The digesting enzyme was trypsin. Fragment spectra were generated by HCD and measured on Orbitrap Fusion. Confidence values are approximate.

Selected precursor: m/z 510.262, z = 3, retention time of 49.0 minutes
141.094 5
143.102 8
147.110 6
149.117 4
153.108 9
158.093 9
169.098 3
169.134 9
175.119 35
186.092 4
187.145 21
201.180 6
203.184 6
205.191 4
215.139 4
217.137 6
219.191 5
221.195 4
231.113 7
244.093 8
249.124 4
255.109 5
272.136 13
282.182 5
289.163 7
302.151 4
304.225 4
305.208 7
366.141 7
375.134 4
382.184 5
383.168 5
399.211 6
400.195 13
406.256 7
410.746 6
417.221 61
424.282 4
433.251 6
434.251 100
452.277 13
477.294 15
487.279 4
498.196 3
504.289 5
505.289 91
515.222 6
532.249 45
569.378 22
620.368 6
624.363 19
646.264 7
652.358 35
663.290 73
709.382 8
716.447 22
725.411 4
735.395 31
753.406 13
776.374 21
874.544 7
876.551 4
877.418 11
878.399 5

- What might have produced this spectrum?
  [iTRAQ8plex]-EAFTIMDQNR
Chance of being right: 98%
Runners-up: n/a

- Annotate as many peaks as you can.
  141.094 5 unknown
143.102 8 unknown
147.110 6 unknown
149.117 4 unknown
153.108 9 unknown
158.093 9 y1-NH3
169.098 3 unknown
169.134 9 unknown
175.119 35 y1
186.092 4 unknown
187.145 21 internal-TI-CO
201.180 6 unknown
203.184 6 unknown
205.191 4 unknown
215.139 4 internal-TI
217.137 6 unknown
219.191 5 unknown
221.195 4 unknown
231.113 7 internal-FT-H2O
244.093 8 internal-DQ
249.124 4 internal-FT
255.109 5 unknown
272.136 13 y2-NH3
282.182 5 unknown
289.163 7 y2
302.151 4 unknown
304.225 4 unknown
305.208 7 unknown
366.141 7 unknown
375.134 4 internal-MDQ
382.184 5 unknown
383.168 5 unknown
399.211 6 y3-H2O
400.195 13 y3-NH3
406.256 7 unknown
410.746 6 unknown
417.221 61 y3
424.282 4 unknown
433.251 6 unknown
434.251 100 unknown
452.277 13 unknown
477.294 15 a2
487.279 4 b2-H2O
498.196 3 unknown
504.289 5 unknown
505.289 91 b2
515.222 6 y4-NH3
532.249 45 y4
569.378 22 unknown
620.368 6 unknown
624.363 19 a3
646.264 7 y5-NH3
652.358 35 b3
663.290 73 y5
709.382 8 unknown
716.447 22 unknown
725.411 4 a4
735.395 31 b4-H2O
753.406 13 b4
776.374 21 y6
874.544 7 unknown
876.551 4 unknown
877.418 11 y7
878.399 5 unknown

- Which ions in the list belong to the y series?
  y1, y2, y3, y4, y5, y6 and y7.

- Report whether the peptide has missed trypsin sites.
  None.

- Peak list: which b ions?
  b2, b3 and b4.